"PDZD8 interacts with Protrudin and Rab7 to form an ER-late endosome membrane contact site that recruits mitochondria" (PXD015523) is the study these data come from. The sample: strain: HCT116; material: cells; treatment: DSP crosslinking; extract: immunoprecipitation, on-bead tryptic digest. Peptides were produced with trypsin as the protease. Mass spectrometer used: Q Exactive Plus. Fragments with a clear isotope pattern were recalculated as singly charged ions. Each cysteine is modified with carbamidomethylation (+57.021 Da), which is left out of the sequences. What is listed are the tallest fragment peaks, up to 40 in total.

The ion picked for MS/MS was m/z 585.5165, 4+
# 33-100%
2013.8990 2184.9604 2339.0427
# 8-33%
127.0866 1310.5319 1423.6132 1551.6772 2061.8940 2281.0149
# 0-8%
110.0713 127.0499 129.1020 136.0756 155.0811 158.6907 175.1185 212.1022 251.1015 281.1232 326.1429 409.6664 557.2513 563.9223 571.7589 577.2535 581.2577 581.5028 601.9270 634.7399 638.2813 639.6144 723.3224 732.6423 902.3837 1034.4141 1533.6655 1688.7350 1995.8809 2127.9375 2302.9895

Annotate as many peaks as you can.
y1 +R (175.12), y11 (1310.53), y12 +I (1423.61), y13 +Q (1551.68), y14 +H (1688.74), y15(2+) +D (902.38), y15(3+) (601.93), y16(3+) +L (639.61), y17 +P (2013.90), y18 +N (2127.94), y19 +G (2184.96), b2 +GP (155.08), b3 +G (212.10), b4 +N (326.14), y13-18 (1533.67), y17-18 (1995.88), a2 (127.09), prec-17(4+) (581.26), prec (2339.04), imm H (110.07)

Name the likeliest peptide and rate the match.
GPGNPLDHQITNERGESSCDR
Estimated confidence: 99%
Alternative assignments: -